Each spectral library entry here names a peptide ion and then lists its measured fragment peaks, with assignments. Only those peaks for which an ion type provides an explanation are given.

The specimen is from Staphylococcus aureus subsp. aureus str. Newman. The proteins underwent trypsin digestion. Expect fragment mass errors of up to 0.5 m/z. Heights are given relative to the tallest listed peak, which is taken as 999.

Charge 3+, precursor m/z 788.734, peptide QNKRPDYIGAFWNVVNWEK
338.4 53 y5(2+)
452.1 134 b7(2+)
462.3 118 y3
572.2 126 b10(2+)
576.3 414 y4
637.0 668 b11-H2O(2+)
646.1 384 b11(2+)
675.4 789 y5 or y11(2+)
739.1 606 b12(2+)
774.5 389 y6
836.6 737 b14-H2O(2+)
845.5 293 b14(2+)
888.5 999 y7
889.6 303 y7 isotope
894.9 275 b15(2+)
952.2 253 b16(2+)
1015.7 229 b8
1074.5 892 y8
1075.7 328 y8 isotope
1100.7 494 b18-H2O(2+)
1221.7 245 y9
1222.7 134 y9 isotope
1273.7 83 b11-NH3
1274.7 85 y10-H2O
1292.8 155 y10
1293.7 125 y10 isotope
1349.7 145 y11
1350.8 120 y11 isotope
1462.8 26 y12
1625.9 93 y13
1626.9 80 y13 isotope
Probability correct: 0.99

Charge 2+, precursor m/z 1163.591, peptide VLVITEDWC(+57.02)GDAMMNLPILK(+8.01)
478.3 860 y4
479.4 165 y4 isotope
508.4 123 b5-H2O
591.5 222 y5
655.4 70 b6
705.5 383 y6
706.7 113 y6 isotope
770.5 72 b7
836.5 650 y7
837.6 119 y7 isotope
967.7 569 y8
1008.2 422 y17(2+)
1038.6 323 y9
1057.8 238 y18(2+)
1116.7 216 b9
1210.7 989 y11
1211.8 215 y11 isotope
1260.7 70 a11
1359.7 180 b12
1370.9 999 y12
1371.8 348 y12 isotope
1490.8 172 b13
1491.8 105 b13 isotope
1539.7 59 y13-NH3
1621.7 165 b14
1622.6 152 b14 isotope
1671.8 223 y14
1717.9 66 b15-H2O
1735.8 263 b15
1736.8 159 b15 isotope
1800.8 132 y15
1830.9 160 b16-H2O
1832.0 172 b16-H2O isotope
1848.9 684 b16
1850.0 657 b16 isotope
1901.8 180 y16
1902.9 183 y16 isotope
Probability correct: 0.99

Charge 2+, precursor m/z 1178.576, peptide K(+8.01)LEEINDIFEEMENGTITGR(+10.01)
490.3 83 b4-H2O
508.2 49 b4
557.3 44 y5
593.4 46 a5
603.4 72 b5-H2O
614.4 87 y6
615.4 36 y6 isotope
621.4 71 b5
718.4 91 b6-NH3
728.5 294 y7
729.4 37 y7 isotope
735.4 64 b6
736.4 36 b6 isotope
832.6 49 b7-H2O
833.5 57 b7-NH3
839.5 60 y8-H2O
850.4 301 b7
851.4 95 b7 isotope
857.4 268 y8
935.6 52 a8
945.6 47 b8-H2O
946.6 67 b8-NH3
963.6 261 b8
964.7 122 b8 isotope
988.5 357 y9
989.6 122 y9 isotope
1110.7 153 b9 or y19(2+)
1117.6 300 y10
1118.6 78 y10 isotope
1222.7 35 b10-NH3
1228.6 62 y11-H2O
1239.7 120 b10
1246.6 342 y11
1247.6 148 y11 isotope
1340.7 93 a11
1368.6 138 b11
1369.7 123 b11 isotope
1375.6 72 y12-H2O
1376.7 105 y12-NH3
1393.7 999 y12
1394.7 491 y12 isotope
1499.8 90 b12
1500.7 44 b12 isotope
1506.7 486 y13
1507.8 384 y13 isotope
1603.8 48 y14-H2O
1621.8 197 y14
1622.8 182 y14 isotope
1628.8 122 b13
1630.0 75 b13 isotope
1718.8 58 y15-NH3
1725.9 39 b14-NH3
1735.9 300 y15
1736.9 279 y15 isotope
1848.9 135 y16
1850.0 146 y16 isotope
1901.1 37 b16
Probability correct: 0.99

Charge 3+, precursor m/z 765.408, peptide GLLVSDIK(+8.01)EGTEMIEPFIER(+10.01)
284.2 46 b3
314.1 61 y2
383.3 78 b4
522.8 88 y8(2+)
574.5 78 y4
585.5 48 b6
617.0 135 b12-H2O(2+)
626.2 228 b12(2+)
671.5 999 y5
682.6 123 b13-H2O(2+)
691.6 308 b13(2+)
698.5 199 b7
747.7 661 b14(2+)
798.9 342 y13(2+)
800.5 743 y6
801.7 219 y6 isotope
812.3 300 b15(2+)
855.6 168 y14(2+)
913.6 206 y7
956.7 649 y16(2+)
997.4 192 y17-H2O(2+)
1006.3 518 y17(2+)
1044.4 134 y8
1062.8 128 y18(2+)
1156.7 55 y9-NH3
1250.9 50 b12
1274.9 39 y10
1381.8 23 b13
1495.0 36 b14
1496.0 31 b14 isotope
1623.9 16 b15
Probability correct: 0.99

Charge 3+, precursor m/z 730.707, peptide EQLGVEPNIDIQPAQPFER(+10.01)
240.1 21 b2-H2O
371.1 77 b3
427.8 213 y7(2+)
509.4 140 b5-H2O
527.4 283 b5
558.4 306 y4
656.5 237 b6
768.2 321 y13(2+)
832.5 302 y14(2+)
854.5 999 y7
865.8 236 b16(2+)
982.6 184 y8
1095.7 173 y9 or b10
1208.9 69 b11
1336.9 145 b12
1337.9 26 b12 isotope
1433.9 65 b13
Probability correct: 0.99